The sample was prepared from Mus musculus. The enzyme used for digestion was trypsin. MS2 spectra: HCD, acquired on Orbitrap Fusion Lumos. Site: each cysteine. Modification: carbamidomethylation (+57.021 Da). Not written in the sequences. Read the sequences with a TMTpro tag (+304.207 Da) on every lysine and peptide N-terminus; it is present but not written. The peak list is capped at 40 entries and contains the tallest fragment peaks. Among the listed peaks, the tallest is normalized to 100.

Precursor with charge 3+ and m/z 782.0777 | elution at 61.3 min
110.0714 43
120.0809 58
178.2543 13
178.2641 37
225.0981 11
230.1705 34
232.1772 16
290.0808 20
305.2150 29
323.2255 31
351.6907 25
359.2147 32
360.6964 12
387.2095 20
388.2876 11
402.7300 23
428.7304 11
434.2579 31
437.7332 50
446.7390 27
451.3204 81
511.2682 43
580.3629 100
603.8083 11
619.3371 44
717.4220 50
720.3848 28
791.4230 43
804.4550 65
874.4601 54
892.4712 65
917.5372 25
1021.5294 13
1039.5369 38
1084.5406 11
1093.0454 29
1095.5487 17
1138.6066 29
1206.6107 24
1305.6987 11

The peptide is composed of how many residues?
The peptide has 15 residues.

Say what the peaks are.
y1 +K (451.3204) | y2 +E (580.3629) | y3 +H (717.4220) | y3^2+ (359.2147) | y4 +S (804.4550) | y4^2+ (402.7300) | y5 +L (917.5372) | y7 +CE (1206.6107) | y7^2+ (603.8083) | b1 +E (434.2579) | b3 +GQ (619.3371) | b4 +T (720.3848) | b5 +A (791.4230) | b6 +T (892.4712) | b7 +F (1039.5369) | b8 +V (1138.6066) | b6-H2O (874.4601) | b7-H2O (1021.5294) | internal SH (225.0981) | internal CE (290.0808) | imm H (110.0714) | imm F (120.0809) | intact tag (305.2150)

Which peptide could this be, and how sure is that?
EGQTATFVCELSHEK
ID confidence: 0.99
Also possible: none

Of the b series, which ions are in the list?
b1, b3, b4, b5, b6, b7 and b8.

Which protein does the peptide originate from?
Titin (Ttn, A2ASS6), residues 13376 to 13390.

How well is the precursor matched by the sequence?
Error +3.7 ppm vs. calculated m/z 782.0748.